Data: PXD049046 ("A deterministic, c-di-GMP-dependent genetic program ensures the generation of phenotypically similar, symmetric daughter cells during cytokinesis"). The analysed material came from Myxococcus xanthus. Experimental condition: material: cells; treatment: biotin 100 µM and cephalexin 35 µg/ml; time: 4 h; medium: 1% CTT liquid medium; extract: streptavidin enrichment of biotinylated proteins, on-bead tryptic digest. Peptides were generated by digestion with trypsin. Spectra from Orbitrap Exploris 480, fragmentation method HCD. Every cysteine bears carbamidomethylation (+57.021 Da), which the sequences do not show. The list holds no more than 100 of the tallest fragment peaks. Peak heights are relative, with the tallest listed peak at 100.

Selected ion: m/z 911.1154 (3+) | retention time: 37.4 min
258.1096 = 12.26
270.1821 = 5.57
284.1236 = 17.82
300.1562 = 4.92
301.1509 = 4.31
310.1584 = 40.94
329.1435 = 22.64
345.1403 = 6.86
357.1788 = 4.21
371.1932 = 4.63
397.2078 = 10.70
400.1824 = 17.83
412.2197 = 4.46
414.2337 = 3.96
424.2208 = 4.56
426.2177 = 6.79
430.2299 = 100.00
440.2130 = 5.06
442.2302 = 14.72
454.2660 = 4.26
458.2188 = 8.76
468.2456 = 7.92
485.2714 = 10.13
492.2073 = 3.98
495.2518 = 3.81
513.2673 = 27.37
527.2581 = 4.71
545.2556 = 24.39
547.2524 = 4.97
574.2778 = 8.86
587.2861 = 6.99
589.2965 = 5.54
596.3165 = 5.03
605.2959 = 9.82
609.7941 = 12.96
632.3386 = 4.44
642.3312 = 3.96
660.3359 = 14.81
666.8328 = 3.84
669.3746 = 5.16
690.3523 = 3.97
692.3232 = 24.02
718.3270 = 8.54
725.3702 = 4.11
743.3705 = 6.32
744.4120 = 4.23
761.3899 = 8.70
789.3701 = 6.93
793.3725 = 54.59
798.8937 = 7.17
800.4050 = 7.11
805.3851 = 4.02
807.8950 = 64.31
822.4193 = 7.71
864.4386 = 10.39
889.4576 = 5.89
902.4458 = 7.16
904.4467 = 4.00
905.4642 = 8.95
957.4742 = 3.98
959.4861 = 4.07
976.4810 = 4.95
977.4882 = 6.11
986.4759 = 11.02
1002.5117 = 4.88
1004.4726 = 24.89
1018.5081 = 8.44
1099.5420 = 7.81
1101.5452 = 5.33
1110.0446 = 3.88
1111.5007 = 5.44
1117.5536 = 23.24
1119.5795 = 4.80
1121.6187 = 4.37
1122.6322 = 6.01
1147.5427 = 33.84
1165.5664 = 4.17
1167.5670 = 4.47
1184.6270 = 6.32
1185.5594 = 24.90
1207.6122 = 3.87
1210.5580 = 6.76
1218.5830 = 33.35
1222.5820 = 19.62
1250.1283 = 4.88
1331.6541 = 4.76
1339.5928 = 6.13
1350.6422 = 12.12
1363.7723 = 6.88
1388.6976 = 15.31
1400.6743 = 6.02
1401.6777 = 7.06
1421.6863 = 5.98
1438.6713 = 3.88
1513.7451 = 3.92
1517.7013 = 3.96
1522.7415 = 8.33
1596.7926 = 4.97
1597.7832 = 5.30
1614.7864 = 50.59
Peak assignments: y4+ = 430.2299, y5+ = 545.2556, y6+ = 692.3232, y7+ = 793.3725, y8+ = 1147.5427, y8++ = 574.2778, y9+ = 1218.5830, y9++ = 609.7941, y10+ = 1331.6541, y11+ = 1388.6976, y13+ = 1614.7864, y13++ = 807.8950, y14++ = 864.4386, y16++ = 957.4742, y19++ = 1110.0446, b4+ = 329.1435, b5+ = 400.1824, b6+ = 513.2673, b7+ = 660.3359, b8+ = 761.3899, b11+ = 1004.4726, b12+ = 1117.5536, b15+ = 1400.6743, b16+ = 1513.7451, y4-H2O+ = 412.2197, y13-H2O+ = 1596.7926, y13-NH3+ = 1597.7832, y13-H2O++ = 798.8937, b6-H2O+ = 495.2518, b7-H2O+ = 642.3312, b8-H2O+ = 743.3705, b9-H2O+ = 800.4050, b12-H2O+ = 1099.5420, a4+ = 301.1509, a6+ = 485.2714, a7+ = 632.3386, a11+ = 976.4810, int(AAD) = 258.1096, int(PEG) = 284.1236, int(DAL) = 300.1562, int(TGGE) = 345.1403, int(GGEL) = 357.1788, int(ADAL) = 371.1932, int(GELP) = 397.2078, int(AK(bio)) = 426.2177, int(PEGLA) = 468.2456, int(K(bio)TFD) = 718.3270, int(PEGLAK(bio)) = 822.4193, a11+ 13C = 977.4882, b15+ 13C = 1401.6777
Peptide call: AAADALFTGGELPEGLAK(bio)TFDPEGK
Posterior probability: 90%
Runners-up: n/a
PTMs: biotinylation on K18; Precursor error: +1.2 ppm; Precursor neutral mass: 2730.324 Da